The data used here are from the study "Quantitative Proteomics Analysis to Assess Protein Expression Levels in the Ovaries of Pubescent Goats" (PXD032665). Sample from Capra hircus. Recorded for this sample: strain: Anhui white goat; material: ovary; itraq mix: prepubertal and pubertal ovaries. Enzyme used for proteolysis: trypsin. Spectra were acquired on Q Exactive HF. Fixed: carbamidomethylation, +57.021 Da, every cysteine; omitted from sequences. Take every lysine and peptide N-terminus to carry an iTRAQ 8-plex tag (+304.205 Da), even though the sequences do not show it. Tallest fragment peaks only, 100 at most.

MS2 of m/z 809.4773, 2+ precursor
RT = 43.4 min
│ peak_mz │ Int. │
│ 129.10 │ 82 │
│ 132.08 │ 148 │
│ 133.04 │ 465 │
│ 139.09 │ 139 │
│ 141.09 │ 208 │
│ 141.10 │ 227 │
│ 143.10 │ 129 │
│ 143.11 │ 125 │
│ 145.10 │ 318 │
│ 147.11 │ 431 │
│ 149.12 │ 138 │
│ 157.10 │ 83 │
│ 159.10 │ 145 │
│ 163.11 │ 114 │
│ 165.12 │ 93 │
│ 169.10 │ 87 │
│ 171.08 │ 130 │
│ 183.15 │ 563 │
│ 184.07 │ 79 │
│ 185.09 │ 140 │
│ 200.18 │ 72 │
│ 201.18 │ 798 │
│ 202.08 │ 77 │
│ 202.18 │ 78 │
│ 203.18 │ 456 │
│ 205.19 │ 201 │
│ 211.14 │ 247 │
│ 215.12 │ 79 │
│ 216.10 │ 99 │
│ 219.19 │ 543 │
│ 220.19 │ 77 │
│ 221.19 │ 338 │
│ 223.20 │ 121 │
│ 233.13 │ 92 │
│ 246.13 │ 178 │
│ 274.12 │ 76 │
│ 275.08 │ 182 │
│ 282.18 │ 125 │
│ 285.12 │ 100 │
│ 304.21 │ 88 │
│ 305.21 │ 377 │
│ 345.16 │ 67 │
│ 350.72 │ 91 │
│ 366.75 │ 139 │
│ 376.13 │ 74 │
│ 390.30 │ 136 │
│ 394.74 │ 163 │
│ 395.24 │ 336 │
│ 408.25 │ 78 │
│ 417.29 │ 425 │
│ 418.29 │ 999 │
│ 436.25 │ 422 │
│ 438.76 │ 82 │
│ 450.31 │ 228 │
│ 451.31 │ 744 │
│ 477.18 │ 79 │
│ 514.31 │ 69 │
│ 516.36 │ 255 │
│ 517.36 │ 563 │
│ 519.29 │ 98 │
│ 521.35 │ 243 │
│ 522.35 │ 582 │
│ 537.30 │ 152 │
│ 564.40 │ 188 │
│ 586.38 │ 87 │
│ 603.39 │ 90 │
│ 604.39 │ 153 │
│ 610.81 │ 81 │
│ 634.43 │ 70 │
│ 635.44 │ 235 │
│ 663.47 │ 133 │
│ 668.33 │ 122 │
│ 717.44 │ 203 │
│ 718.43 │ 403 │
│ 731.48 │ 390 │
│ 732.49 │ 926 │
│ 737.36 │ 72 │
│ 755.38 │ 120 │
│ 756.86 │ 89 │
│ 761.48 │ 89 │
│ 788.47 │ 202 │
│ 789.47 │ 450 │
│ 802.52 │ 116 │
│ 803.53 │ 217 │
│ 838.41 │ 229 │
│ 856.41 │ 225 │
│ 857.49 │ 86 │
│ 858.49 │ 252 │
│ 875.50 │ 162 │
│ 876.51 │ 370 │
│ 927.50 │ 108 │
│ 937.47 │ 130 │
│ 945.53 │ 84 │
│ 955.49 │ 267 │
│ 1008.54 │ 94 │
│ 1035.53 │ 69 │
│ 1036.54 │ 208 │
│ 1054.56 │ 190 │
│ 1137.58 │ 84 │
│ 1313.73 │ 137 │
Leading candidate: MTMSTVVLK
Probability correct: 99%
Modifications: only the fixed ones
Chemical formula: C57[13C]14H128N16[15N]2O19S2
Calculated monoisotopic mass: 1616.9455 Da
Error: -3.4 ppm
Explained intensity: 18%
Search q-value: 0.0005
Protein's organism: Capra hircus
Measured neutral mass: 1616.940 Da
Residues whose order the peaks leave open: none
Assignments: [(305.21, "intact tag"), (408.25, "a1"), (436.25, "b1"), (451.31, "y1"), (519.29, "b2-H2O"), (537.30, "b2"), (564.40, "y2"), (663.47, "y3"), (668.33, "b3"), (737.36, "b4-H2O"), (755.38, "b4"), (838.41, "b5-H2O"), (856.41, "b5"), (937.47, "b6-H2O"), (955.49, "b6"), (1036.54, "b7-H2O"), (1054.56, "b7")]